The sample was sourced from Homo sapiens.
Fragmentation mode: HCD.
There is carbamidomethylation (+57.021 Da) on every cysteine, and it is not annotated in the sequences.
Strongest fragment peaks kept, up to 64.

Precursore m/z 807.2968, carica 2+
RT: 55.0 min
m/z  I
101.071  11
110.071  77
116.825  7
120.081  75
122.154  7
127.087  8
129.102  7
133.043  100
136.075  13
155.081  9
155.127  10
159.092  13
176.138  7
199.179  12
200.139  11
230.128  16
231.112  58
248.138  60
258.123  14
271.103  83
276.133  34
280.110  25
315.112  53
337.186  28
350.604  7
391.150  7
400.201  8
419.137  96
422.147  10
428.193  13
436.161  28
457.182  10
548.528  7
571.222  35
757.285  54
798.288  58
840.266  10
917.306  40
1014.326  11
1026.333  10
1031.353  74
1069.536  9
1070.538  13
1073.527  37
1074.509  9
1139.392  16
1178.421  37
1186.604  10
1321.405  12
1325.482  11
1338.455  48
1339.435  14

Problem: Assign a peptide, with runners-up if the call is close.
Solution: QFCFNCGENWHD, 0.99

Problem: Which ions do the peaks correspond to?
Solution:
a1	101.07
immonium H	110.07
immonium F	120.08
immonium C(cam)	133.04
immonium W	159.09
a2	248.14
b2-H2O	258.12
y2	271.10
b2	276.13
b3-NH3	419.14
CFN internal	422.15
b3	436.16
y3	457.18
y4	571.22
y6	757.29
precursor-H2O++	798.29
b6-NH3	840.27
y7	917.31
y8-NH3	1014.33
b8-NH3	1026.33
y8	1031.35
b9-H2O	1139.39
y9	1178.42
y10-NH3	1321.41
b10-H2O	1325.48
y10	1338.46